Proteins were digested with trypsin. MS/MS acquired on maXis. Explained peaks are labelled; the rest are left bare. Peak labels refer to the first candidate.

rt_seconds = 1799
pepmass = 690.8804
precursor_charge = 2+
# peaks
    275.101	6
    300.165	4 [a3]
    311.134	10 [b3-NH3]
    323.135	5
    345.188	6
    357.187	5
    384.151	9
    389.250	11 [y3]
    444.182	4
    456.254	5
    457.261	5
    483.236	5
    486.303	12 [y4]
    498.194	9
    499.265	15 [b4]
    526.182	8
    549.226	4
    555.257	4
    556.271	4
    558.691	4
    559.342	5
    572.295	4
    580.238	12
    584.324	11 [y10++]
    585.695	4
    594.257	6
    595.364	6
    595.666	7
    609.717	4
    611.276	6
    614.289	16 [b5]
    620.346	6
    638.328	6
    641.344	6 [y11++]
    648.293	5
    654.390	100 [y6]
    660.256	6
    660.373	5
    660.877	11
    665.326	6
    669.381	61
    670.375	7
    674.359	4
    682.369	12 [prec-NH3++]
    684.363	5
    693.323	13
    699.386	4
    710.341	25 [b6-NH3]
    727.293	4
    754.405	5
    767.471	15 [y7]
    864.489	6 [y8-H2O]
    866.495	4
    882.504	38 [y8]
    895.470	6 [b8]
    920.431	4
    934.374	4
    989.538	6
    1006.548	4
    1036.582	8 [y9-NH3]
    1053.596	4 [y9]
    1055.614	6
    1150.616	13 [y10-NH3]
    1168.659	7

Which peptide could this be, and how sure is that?
VNNK[+43.0058]DLPAPITR
Assignment confidence: very likely
Next best: none

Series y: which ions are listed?
y3, y4, y6, y7, y8, y9, y10 and y11.

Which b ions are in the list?
b4, b5 and b8.

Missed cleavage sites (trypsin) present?
None.